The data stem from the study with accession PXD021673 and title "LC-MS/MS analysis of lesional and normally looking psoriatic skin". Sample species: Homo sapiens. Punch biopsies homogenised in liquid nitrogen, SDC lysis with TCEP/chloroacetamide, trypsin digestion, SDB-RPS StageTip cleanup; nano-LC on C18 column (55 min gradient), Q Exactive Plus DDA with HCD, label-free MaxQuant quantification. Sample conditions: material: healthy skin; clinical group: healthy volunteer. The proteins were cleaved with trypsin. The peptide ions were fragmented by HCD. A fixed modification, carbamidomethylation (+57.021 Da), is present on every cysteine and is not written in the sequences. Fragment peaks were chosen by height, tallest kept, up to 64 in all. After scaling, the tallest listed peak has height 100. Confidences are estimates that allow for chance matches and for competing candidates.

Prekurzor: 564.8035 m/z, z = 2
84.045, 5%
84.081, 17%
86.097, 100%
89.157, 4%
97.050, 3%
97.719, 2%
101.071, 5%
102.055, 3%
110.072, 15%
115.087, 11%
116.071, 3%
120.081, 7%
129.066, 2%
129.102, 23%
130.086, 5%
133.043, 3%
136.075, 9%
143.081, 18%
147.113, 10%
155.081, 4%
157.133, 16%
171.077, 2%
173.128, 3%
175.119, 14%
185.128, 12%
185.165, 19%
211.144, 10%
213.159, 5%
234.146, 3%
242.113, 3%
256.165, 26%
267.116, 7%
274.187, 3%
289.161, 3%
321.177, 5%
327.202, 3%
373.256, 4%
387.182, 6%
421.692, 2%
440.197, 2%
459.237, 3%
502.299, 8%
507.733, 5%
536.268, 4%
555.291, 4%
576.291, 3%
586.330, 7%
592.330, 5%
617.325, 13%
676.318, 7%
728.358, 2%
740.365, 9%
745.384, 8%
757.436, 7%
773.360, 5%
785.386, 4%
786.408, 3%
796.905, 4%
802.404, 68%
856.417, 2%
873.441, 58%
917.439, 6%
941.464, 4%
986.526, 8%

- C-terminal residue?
  Arginine (R).

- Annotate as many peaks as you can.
  175.119: y1; 274.187: y2; 373.256: y3; 502.299: y4; 617.325: y5; 745.384: y6; 802.404: y7; 873.441: y8; 986.526: y9; 143.081: b2; 256.165: b3; 327.202: b4; 728.358: y6-NH3; 785.386: y7-NH3; 856.417: y8-NH3; 115.087: a2; 129.066: int AG; 157.133: int AL-CO; 185.128: int AL; 84.045: Imm-E-H2O; 86.097: Imm-L/I; 101.071: Imm-Q; 102.055: Imm-E

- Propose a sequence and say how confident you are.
  AALAGQDEVVR [99%]

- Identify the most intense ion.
  m/z 86.097 is due to Imm-L/I, that is, the immonium ion of leucine or isoleucine.

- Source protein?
  Ankyrin-1 (ANK1, P16157), residues 85 to 95.